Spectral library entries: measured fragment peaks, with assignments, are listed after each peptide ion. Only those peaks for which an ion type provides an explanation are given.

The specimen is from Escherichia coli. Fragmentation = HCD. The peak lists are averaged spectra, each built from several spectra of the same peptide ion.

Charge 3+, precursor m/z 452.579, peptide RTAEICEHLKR
157.108 7 y1-H2O;
158.093 20 y1-NH3;
175.119 100 y1;
277.183 20 y4(2+);
286.188 5 y2-NH3;
303.214 23 y2;
329.193 13 b3;
332.698 6 y5-H2O(2+);
416.298 47 y3;
430.242 12 a4;
441.211 7 b4-NH3;
458.236 57 b4;
553.359 26 y4;
571.322 14 b5;
674.326 17 b6;
682.400 12 y5;
775.377 17 a7;
785.410 15 y6;
803.372 24 b7
Estimated confidence: very strong

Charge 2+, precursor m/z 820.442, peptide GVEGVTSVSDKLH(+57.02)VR
102.055 11 imm(E);
110.071 24 imm(H);
129.102 100 a2;
157.097 32 b2;
169.060 5 int. EG-H2O;
175.118 30 y1;
183.112 6 int. VT-H2O;
187.071 11 int. EG;
201.123 6 int. VT;
258.144 9 a3;
268.128 5 b3-H2O;
274.187 7 y2;
343.159 12 b4;
451.238 6 y3-NH3;
456.253 7 y7(2+);
468.265 14 y3;
581.350 9 y4;
599.829 7 y10(2+);
709.444 41 y5;
824.476 8 y6;
894.479 4 y7-NH3;
911.502 28 y7;
1010.573 11 y8;
1097.603 21 y9;
1198.643 39 y10
Estimated confidence: very strong